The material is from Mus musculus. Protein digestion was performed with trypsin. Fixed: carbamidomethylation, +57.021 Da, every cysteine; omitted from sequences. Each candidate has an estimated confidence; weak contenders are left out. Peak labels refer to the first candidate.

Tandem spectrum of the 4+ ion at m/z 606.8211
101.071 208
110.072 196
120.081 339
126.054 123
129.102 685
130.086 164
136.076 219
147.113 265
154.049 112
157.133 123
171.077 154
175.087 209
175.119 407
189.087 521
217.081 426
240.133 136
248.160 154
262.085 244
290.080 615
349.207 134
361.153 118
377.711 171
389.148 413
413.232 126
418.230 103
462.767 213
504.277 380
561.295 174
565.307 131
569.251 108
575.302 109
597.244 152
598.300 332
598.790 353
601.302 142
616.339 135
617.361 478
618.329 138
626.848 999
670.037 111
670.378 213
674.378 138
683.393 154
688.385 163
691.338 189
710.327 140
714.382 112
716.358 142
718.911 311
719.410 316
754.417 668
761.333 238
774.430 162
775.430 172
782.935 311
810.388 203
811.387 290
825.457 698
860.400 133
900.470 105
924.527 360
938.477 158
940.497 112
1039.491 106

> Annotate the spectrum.
147.11 is y1, 248.16 is y2, 349.21 is y3, 575.30 is y5, 688.39 is y6, 900.47 is y8, 626.85 is y11++, 418.23 is y11+++, 683.39 is y12++, 718.91 is y13++, 782.94 is y14++, 940.50 is y17++, 670.04 is y18+++, 217.08 is b2, 761.33 is b7, 860.40 is b8, 129.10 is y1-H2O, 130.09 is y1-NH3, 670.38 is y6-H2O, 618.33 is y11-NH3++, 674.38 is y12-H2O++, 774.43 is y14-NH3++, 189.09 is a2, 565.31 is internal PVRPD, 101.07 is imm. Q, 719.41 is y13++ M+1

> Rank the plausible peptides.
  SEAEKDTVQALPVRPDLPETTK | 99%

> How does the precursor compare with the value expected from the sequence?
The computed m/z is 606.8209; the error is therefore +0.4 ppm.

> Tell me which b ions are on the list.
b2, b7 and b8.

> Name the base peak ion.
The ion observed at m/z 626.848 is y11++. It represents the last 11 residues (PVRPDLPETTK), charge 2+.

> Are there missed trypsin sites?
The sequence shows 1: after K5.